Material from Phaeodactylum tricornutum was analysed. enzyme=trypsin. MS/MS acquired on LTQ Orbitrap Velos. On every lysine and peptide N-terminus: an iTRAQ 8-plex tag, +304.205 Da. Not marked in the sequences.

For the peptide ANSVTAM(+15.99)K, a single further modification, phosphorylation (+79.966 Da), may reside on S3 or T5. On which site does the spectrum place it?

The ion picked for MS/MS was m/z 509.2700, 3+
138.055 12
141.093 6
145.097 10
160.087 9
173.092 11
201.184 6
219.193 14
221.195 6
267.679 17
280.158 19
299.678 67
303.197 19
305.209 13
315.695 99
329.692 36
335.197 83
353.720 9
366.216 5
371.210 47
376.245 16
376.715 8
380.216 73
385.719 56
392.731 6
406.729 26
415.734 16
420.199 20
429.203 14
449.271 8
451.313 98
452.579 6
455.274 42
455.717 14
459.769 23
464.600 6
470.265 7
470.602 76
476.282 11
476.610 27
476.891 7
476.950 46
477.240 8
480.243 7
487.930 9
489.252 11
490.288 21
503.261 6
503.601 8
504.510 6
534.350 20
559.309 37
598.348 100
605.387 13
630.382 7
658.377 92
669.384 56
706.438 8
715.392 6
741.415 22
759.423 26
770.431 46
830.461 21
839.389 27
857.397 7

The assignment to S3 agrees with y4^2 at 385.719 and y4 at 770.431, while the assignment to T5 does not. Modified at S3: ANS(+79.97)VTAM(+15.99)K.

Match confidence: firm, 99%
Identified fragments: 145.097: internal TA-28; 173.092: internal TA; 267.679: y2-64^2; 299.678: y2^2; 303.197: y3-64^2; 305.209: cleaved tag; 335.197: y3^2; 353.720: y4-64^2; 376.245: b1; 376.715: y4-18^2; 385.719: y4^2; 451.313: y1; 476.610: precursor-98^3; 487.930: precursor-64^3; 490.288: b2; 503.261: precursor-18^3; 534.350: y2-64; 559.309: b3-98; 598.348: y2; 605.387: y3-64; 658.377: b4-98; 669.384: y3; 706.438: y4-64; 759.423: b5-98; 770.431: y4; 830.461: b6-98; 839.389: b5-18; 857.397: b5